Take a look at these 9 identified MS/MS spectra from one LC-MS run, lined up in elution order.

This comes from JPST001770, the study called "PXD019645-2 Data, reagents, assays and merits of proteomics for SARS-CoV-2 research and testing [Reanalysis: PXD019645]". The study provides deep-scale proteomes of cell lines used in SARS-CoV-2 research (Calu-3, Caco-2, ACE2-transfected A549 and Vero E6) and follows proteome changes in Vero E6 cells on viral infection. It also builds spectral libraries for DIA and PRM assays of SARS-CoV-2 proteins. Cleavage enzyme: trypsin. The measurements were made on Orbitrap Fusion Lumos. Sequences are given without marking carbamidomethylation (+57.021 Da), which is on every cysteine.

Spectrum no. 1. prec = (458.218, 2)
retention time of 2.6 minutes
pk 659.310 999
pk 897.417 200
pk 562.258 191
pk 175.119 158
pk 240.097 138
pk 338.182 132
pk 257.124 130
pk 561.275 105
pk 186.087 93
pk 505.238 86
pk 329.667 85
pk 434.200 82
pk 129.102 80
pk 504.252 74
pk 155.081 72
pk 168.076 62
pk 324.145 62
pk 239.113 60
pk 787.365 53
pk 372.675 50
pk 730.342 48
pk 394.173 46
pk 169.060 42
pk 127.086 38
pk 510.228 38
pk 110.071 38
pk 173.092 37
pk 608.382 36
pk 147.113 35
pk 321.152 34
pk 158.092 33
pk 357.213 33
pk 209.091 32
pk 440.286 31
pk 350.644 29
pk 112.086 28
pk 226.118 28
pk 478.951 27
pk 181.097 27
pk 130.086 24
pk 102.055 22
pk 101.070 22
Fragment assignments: a1+ 101.070; immonium R-NH3 112.086; int(PG-CO) 127.086; int(PG) 155.081; a2+ 158.092; b2-H2O+ 168.076; b2-NH3+ 169.060; y1+ 175.119; b2+ 186.087; int(GAP) 226.118; b3-H2O+ 239.113; b3-NH3+ 240.097; b3+ 257.124; y7-H2O++ 321.152; b5-NH3+ 394.173; y4+ 434.200; y5+ 505.238; y6+ 562.258; y7+ 659.310; y8+ 730.342; y9+ 787.365
Putative peptide: QGAPGASGDR
Chance of being right: 0.99
Calculated mass: 914.4206 Da

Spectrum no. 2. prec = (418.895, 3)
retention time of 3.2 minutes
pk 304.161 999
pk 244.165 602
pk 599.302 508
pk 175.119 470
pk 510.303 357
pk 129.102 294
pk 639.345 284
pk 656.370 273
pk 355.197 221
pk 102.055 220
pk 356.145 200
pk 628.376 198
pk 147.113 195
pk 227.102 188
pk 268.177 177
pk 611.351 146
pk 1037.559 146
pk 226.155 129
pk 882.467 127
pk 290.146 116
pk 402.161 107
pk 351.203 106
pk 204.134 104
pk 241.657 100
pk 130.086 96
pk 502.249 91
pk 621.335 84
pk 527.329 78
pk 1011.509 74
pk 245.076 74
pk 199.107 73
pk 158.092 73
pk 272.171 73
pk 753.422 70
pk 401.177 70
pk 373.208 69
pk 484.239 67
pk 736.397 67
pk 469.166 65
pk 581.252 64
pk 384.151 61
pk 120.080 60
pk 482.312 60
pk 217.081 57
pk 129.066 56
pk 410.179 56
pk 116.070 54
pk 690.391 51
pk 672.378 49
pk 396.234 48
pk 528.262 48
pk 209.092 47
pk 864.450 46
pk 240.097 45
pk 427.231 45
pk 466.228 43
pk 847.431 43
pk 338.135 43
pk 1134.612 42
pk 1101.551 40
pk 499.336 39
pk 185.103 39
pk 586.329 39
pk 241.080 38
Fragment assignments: immonium E 102.055; y1-H2O+ 129.102; y1-NH3+ 130.086; y1+ 147.113; y2-H2O+ 226.155; y2+ 244.165; b2-NH3+ 268.177; int(EEP-H2O) 338.135; y3-H2O+ 355.197; int(EEP) 356.145; y3+ 373.208; y4-H2O+ 484.239; a4+ 499.336; y4+ 502.249; b4-NH3+ 510.303; b4+ 527.329; y5+ 599.302; a5+ 628.376; b5-NH3+ 639.345; b5+ 656.370; b6-NH3+ 736.397; b6+ 753.422; b7-H2O+ 864.450; b7+ 882.467; b8+ 1011.509
Putative peptide: KRLEEPEEPK
Chance of being right: 0.99
Calculated mass: 1253.6616 Da

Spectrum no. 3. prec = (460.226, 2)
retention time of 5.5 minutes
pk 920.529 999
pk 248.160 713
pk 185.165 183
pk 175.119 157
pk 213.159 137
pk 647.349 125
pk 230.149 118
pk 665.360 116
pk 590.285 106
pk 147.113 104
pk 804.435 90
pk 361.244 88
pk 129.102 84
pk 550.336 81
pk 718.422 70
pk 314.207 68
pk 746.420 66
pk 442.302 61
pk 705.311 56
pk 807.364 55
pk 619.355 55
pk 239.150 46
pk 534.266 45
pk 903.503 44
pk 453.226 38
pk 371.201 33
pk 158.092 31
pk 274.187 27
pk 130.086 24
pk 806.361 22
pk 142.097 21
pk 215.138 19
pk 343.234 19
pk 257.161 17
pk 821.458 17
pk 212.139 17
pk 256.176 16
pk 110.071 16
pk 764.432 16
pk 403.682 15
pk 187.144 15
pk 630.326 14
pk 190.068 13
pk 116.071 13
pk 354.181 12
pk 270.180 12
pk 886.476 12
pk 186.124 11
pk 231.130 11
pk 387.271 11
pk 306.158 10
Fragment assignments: immonium H 110.071; y1-NH3+ 158.092; y1+ 175.119; a2+ 187.144; b2+ 215.138; y2+ 306.158; y6++ 403.682; y3+ 453.226; y4+ 590.285; y5+ 705.311; y6+ 806.361
Putative peptide: ITDHFMR
Chance of being right: 0.90
Calculated mass: 918.4382 Da

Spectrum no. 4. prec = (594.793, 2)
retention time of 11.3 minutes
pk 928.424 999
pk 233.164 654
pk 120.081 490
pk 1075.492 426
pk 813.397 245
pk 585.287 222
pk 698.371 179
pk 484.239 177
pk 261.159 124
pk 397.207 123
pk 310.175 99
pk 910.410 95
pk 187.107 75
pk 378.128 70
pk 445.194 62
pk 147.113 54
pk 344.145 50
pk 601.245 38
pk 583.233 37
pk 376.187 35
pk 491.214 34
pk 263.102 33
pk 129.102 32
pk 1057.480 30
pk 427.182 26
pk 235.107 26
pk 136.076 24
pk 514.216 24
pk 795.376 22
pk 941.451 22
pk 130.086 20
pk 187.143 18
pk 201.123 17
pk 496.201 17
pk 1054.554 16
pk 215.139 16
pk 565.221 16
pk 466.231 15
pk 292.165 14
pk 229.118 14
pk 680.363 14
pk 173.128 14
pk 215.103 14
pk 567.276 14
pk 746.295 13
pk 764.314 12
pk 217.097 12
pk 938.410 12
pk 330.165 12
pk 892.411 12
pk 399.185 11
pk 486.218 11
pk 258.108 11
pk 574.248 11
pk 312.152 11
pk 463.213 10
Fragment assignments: immonium F 120.081; y1-H2O+ 129.102; y1-NH3+ 130.086; immonium Y 136.076; y1+ 147.113; int(LT-CO) 187.143; int(DL-CO) 201.123; int(LT) 215.139; int(DL) 229.118; a2+ 233.164; int(FD-CO) 235.107; b2+ 261.159; int(FD) 263.102; y2-H2O+ 292.165; y2+ 310.175; int(DLT-H2O) 312.152; int(DLT) 330.165; int(DDL) 344.145; b3+ 376.187; int(FDD) 378.128; y3+ 397.207; int(DDLT) 445.194; y4-H2O+ 466.231; y4+ 484.239; b4+ 491.214; y5-H2O+ 567.276; y5+ 585.287; y6-H2O+ 680.363; y6+ 698.371; y7+ 813.397; y8-H2O+ 910.410; y8+ 928.424; y9-H2O+ 1057.480; y9+ 1075.492
Putative peptide: LFDDLTSSYK
Chance of being right: 0.99
Calculated mass: 1187.5710 Da

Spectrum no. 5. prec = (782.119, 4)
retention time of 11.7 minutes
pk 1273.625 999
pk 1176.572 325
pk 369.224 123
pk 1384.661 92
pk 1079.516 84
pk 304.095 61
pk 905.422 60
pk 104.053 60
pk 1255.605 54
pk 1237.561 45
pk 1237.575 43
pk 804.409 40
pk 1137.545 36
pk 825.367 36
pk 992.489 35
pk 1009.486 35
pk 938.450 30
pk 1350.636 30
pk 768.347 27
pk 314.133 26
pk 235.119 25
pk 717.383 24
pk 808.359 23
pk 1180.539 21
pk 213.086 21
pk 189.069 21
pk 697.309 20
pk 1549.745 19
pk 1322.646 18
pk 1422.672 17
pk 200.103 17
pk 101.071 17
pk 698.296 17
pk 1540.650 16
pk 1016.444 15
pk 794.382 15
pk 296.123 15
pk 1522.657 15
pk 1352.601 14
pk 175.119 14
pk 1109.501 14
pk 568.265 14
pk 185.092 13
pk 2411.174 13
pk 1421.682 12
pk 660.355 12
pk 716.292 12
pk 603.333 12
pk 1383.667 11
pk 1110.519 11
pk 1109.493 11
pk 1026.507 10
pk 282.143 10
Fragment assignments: immonium Q 101.071; immonium M 104.053; y1+ 175.119; int(PS) 185.092; b2+ 189.069; int(AQ) 200.103; int(DP) 213.086; int(PH) 235.119; int(PPS) 282.143; int(PDT-H2O) 296.123; b3+ 304.095; int(PDT) 314.133; y3+ 369.224; int(PHFW) 568.265; y5+ 603.333; y6+ 660.355; int(PHFWE) 697.309; b7+ 716.292; y7+ 717.383; int(PHFWEA) 768.347; y8+ 804.409; y10+ 992.489; y11+ 1079.516; y12+ 1176.572; y13-H2O+ 1255.605; y13+ 1273.625; y14-H2O+ 1383.667; y14-NH3+ 1384.661; b14+ 1540.650
Putative peptide: MGDPDTVPHFWEAGLAQPPSSTSGGPHPPR
Chance of being right: 0.90
Calculated mass: 3124.4461 Da

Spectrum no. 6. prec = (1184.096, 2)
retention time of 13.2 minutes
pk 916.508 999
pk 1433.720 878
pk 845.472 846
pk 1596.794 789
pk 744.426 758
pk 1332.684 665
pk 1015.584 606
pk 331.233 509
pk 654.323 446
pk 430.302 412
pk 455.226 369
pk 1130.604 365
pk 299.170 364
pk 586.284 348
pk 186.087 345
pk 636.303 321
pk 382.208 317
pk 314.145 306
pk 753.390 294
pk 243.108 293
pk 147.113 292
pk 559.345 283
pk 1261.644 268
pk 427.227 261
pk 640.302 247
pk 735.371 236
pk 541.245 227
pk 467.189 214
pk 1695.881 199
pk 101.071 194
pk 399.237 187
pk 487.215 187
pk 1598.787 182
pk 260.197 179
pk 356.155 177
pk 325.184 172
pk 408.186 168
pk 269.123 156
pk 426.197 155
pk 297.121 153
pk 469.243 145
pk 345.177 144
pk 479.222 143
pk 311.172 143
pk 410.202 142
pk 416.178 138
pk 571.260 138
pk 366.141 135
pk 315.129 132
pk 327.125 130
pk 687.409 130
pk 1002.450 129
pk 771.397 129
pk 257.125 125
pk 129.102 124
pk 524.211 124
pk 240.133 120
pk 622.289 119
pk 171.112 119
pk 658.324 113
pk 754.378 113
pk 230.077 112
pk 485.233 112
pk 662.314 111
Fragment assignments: immonium Q 101.071; y1-H2O+ 129.102; y1+ 147.113; b2+ 171.112; int(GQ) 186.087; int(GQG) 243.108; int(QGA) 257.125; y2+ 260.197; int(GQE-H2O) 297.121; b3+ 299.170; int(GQGA) 314.145; int(GQE) 315.129; y3+ 331.233; int(SGTV) 345.177; a5+ 399.237; b5-NH3+ 410.202; int(TGQE) 416.178; b5+ 427.227; y4+ 430.302; y5+ 559.345; b8-H2O+ 654.323; y13-NH3++ 658.324; y6+ 687.409; y7+ 744.426; b9-H2O+ 753.390; b9-NH3+ 754.378; b9+ 771.397; y8+ 845.472; y9+ 916.508; y10+ 1015.584; y11+ 1130.604; y12+ 1261.644; y13+ 1332.684; y14+ 1433.720; y15+ 1596.794; y16+ 1695.881
Putative peptide: IGQGASGTVYTAMDVATGQEVAIK
Chance of being right: 0.99
Calculated mass: 2366.1788 Da

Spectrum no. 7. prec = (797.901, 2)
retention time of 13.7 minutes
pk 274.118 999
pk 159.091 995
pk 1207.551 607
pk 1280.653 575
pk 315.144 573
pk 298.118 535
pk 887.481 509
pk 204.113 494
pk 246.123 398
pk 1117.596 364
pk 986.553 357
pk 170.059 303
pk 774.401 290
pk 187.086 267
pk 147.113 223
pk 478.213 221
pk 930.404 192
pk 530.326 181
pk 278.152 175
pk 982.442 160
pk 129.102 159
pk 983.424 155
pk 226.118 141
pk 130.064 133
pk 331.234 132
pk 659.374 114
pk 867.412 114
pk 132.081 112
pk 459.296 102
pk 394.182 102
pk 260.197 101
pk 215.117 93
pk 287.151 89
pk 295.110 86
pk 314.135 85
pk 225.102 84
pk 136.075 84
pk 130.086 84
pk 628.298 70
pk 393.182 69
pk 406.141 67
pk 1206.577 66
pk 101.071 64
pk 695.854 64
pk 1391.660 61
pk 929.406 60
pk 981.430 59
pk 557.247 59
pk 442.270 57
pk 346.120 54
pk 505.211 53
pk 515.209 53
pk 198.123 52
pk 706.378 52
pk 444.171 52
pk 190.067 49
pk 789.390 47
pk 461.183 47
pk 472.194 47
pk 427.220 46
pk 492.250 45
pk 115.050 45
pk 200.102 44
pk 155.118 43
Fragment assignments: immonium Q 101.071; y1-H2O+ 129.102; y1-NH3+ 130.086; immonium Y 136.075; y1+ 147.113; immonium W 159.091; int(AQ) 200.102; y2+ 260.197; a2+ 287.151; int(YM) 295.110; b2-NH3+ 298.118; b2+ 315.144; y3+ 331.234; int(YMV) 394.182; y4-NH3+ 442.270; int(DEAQ) 444.171; y4+ 459.296; b3-NH3+ 461.183; b3+ 478.213; y5+ 530.326; y6+ 659.374; y12-H2O++ 695.854; y7+ 774.401; precursor-NH3++ 789.390; y8+ 887.481; y9+ 986.553; y10+ 1117.596; y11+ 1280.653
Putative peptide: WQYMVLDEAQALK
Chance of being right: 0.99
Calculated mass: 1593.7861 Da

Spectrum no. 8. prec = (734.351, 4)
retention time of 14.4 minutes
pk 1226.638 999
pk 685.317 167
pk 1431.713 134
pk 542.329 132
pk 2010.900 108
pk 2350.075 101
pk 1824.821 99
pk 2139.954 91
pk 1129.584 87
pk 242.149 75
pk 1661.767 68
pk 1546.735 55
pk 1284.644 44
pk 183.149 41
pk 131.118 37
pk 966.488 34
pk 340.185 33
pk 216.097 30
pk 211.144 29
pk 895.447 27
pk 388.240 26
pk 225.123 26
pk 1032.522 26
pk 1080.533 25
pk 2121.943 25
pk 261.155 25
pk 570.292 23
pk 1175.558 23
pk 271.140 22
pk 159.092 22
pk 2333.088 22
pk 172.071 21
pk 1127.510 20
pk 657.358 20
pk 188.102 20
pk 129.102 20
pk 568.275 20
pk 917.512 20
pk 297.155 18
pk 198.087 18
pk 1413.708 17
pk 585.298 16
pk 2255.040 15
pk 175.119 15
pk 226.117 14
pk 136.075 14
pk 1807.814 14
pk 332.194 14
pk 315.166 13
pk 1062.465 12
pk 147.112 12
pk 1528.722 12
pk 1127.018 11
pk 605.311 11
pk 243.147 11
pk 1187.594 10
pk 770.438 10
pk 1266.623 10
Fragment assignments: immonium Y 136.075; immonium W 159.092; y1+ 175.119; a2+ 188.102; b2-H2O+ 198.087; b2+ 216.097; int(VGN) 271.140; b3-H2O+ 297.155; b3+ 315.166; int(PLE) 340.185; y3+ 388.240; b6-NH3+ 568.275; b6+ 585.298; y9-H2O+ 1032.522; y18++ 1127.018; y18++ isotope 1127.510; y19++ 1175.558; y10+ 1187.594; y11-H2O+ 1266.623; y11+ 1284.644; y12-H2O+ 1413.708; y12+ 1431.713; y13-H2O+ 1528.722; y13+ 1546.735; y14+ 1661.767; y15-NH3+ 1807.814; y15+ 1824.821; y16+ 2010.900; y17-H2O+ 2121.943; y17+ 2139.954; y19-NH3+ 2333.088; y19+ 2350.075
Putative peptide: NTVGNVPLEWYDDFPHVGYDLDGRR
Chance of being right: 0.99
Calculated mass: 2933.3733 Da

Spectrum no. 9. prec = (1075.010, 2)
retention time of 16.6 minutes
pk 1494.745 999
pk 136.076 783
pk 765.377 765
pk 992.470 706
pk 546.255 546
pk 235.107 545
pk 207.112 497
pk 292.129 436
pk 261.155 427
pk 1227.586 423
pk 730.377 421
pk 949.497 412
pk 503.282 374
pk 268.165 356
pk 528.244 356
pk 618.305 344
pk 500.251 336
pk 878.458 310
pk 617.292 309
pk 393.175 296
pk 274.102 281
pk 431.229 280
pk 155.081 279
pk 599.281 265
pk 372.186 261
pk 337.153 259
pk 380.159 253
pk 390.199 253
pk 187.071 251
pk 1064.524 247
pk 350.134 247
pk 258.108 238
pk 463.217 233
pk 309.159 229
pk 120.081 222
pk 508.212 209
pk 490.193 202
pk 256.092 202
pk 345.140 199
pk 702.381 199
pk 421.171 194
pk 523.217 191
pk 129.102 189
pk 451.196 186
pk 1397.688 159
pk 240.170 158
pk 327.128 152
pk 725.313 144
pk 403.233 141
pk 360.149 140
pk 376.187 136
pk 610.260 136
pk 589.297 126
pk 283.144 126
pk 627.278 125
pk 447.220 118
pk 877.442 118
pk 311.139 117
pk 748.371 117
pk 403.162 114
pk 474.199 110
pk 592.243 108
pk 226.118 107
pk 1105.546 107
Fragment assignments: immonium F 120.081; y1-H2O+ 129.102; immonium Y 136.076; int(PG) 155.081; int(GE) 187.071; a2+ 207.112; b2+ 235.107; int(GES-H2O) 256.092; int(AGE) 258.108; y2+ 261.155; int(PGI) 268.165; int(GES) 274.102; b3+ 292.129; int(AGES) 345.140; int(YDA) 350.134; y3-H2O+ 372.186; int(IFD) 376.187; y3+ 390.199; a4+ 393.175; b4-H2O+ 403.162; b4+ 421.171; int(PGIY) 431.229; int(DAIF) 447.220; int(IYDA) 463.217; b5-H2O+ 490.193; y4+ 503.282; int(PGIYD) 546.255; int(PGIYDA) 617.292; y5+ 618.305; y6+ 765.377; y7+ 878.458; y8+ 949.497; y9+ 1064.524; y10+ 1227.586; y12+ 1397.688; y13+ 1494.745
Putative peptide: YAGESFPGIYDAIFDIENK
Chance of being right: 0.99
Calculated mass: 2148.0052 Da